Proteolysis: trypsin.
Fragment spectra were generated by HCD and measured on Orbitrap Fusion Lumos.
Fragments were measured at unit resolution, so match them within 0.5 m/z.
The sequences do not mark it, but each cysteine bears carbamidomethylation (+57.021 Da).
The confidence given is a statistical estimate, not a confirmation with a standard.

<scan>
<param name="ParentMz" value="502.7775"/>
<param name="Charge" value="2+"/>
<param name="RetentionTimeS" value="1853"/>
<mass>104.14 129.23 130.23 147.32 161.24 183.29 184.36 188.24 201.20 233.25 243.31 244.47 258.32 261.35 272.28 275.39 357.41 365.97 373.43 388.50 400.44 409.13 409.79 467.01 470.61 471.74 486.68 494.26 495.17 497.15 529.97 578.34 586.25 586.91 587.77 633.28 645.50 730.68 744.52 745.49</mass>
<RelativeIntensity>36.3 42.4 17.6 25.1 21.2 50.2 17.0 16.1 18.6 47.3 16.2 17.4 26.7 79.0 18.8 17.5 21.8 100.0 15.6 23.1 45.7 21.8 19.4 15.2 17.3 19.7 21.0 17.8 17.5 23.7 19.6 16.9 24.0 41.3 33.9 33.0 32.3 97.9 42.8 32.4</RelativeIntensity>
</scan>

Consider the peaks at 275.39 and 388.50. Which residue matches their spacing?
They sit 113.11 apart, and that matches leucine or isoleucine (L/I) (residue mass 113.08).

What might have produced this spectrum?
MEVEQLKK, 85%; NCWRIKK, 10%

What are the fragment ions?
730.68 b6; 261.35 b2; 233.25 a2; 744.52 y6; 129.23 y1-18; 645.50 y5; 258.32 y2-17; 147.32 y1; 388.50 y3; 494.26 precursor-18^2+; 275.39 y2; 243.31 b2-18

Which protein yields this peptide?
Guanine nucleotide-binding protein G(I)/G(S)/G(O) subunit gamma-T2 (Gngt2, Q61017), residues 13 to 20.

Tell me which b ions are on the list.
b2 and b6.

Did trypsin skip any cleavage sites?
1, located after K7.

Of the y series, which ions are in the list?
y1, y2, y3, y5 and y6.